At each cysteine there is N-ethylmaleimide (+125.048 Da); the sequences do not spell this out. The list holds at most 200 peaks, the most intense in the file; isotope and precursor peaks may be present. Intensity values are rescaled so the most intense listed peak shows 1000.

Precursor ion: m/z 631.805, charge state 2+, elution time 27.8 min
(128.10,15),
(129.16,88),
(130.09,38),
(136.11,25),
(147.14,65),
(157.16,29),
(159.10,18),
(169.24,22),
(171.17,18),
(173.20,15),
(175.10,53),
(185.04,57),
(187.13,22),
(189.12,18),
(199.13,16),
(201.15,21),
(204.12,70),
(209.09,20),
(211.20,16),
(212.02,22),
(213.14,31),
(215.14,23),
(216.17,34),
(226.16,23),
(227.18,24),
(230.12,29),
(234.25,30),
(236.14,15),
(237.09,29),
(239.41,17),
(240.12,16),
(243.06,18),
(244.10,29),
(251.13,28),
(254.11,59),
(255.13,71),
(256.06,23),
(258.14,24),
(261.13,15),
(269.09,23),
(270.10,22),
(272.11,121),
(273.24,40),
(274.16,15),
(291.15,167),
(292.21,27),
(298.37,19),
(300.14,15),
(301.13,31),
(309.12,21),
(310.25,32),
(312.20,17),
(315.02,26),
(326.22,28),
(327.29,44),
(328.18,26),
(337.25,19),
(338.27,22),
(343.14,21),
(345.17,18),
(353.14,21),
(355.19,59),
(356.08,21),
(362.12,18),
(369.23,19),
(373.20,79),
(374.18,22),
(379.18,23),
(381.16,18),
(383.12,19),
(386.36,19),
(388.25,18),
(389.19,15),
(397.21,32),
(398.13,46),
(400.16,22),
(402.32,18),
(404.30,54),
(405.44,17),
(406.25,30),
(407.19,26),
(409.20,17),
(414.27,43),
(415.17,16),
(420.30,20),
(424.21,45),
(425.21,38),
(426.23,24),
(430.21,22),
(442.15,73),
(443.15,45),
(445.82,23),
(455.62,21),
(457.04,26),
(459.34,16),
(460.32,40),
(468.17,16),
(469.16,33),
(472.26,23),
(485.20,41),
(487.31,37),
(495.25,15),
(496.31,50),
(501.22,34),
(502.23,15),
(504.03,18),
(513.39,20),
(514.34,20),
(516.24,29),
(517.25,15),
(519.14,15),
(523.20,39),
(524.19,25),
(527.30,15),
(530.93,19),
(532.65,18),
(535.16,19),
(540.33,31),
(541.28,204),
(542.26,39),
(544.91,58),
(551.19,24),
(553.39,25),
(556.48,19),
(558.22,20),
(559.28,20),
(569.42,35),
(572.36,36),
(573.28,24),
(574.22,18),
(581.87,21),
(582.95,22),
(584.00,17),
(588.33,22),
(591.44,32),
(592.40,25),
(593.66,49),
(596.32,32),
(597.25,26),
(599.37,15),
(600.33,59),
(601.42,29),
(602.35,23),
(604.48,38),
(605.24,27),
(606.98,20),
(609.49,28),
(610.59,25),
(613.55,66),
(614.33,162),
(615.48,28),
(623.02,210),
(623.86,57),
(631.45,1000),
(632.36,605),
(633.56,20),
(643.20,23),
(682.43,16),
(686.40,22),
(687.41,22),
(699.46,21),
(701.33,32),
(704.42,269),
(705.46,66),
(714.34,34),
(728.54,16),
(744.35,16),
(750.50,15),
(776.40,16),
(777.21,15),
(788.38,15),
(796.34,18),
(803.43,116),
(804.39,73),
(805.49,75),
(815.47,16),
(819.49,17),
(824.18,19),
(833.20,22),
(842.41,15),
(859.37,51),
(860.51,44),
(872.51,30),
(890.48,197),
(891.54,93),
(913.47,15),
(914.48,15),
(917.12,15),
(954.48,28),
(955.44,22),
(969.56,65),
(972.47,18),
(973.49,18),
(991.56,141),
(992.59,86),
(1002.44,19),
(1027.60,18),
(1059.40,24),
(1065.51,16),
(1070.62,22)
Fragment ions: y1 +K 147.14 | y2 +G 204.12 | y3 +S 291.15 | y4 +I 404.30 | y5 +H 541.28 | y6 +Y 704.42 | y7 +V 803.43 | y8 +S 890.48 | y9 +T 991.56 | b2 +(+42.01)-DN 272.11 | b3 +T 373.20 | b5 +SV 559.28 | b7 +YH 859.37 | b8 +I 972.47 | b9 +S 1059.40 | y1-18 129.16 | y2-17 187.13 | y6-18 686.40 | y8-18 872.51 | b2-18 254.11 | b2-17 255.13 | b3-18 355.19 | b4-18 442.15 | b7-17 842.41 | b8-18 954.48 | a2 244.10 | a3 345.17 | prec-18^2+ 623.02 | Y immonium 136.11 | b3 isotope 374.18 | y4 isotope 405.44 | y6 isotope 705.46 | y7 isotope 804.39 | y8 isotope 891.54 | y9 isotope 992.59
Possible peptides: {"(+42.01)-DNTSVYHISGK": 0.75}
Measured neutral mass: 1261.595 Da

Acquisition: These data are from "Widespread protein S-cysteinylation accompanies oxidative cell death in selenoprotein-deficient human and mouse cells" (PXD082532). Organisms in this study: Homo sapiens and Mus musculus. The sample: extract: in-gel tryptic digest. Proteins were subjected to digestion with trypsin. Instrument = Orbitrap Fusion Lumos; fragmentation = HCD. The fragment scans are low resolution (about ±0.5 m/z).